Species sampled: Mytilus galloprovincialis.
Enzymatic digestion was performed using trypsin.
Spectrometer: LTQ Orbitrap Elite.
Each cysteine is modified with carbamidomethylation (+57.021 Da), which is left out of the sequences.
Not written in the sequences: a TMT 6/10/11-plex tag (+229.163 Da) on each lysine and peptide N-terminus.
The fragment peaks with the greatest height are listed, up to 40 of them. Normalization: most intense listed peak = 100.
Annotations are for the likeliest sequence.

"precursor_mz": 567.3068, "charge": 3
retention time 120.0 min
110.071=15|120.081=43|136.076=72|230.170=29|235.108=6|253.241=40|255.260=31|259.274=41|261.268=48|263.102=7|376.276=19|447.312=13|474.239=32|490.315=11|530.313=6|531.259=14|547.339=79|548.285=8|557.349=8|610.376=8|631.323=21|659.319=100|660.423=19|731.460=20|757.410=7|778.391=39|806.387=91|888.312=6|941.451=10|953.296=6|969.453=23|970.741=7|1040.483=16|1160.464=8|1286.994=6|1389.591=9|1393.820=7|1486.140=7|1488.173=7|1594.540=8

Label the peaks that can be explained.
376.28 is y1 | 490.32 is y2 | 547.34 is y3 | 660.42 is y4 | 731.46 is y5 | 474.24 is b2 | 531.26 is b3 | 659.32 is b4 | 806.39 is b5 | 969.45 is b6 | 1040.48 is b7 | 530.31 is y3-NH3 | 631.32 is a4 | 778.39 is a5 | 941.45 is a6 | 235.11 is internal-YA | 120.08 is imm(F) | 136.08 is imm(Y) | 230.17 is tag ion

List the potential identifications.
EN[+0.9840]GQFYAIGNK (prob. 98%)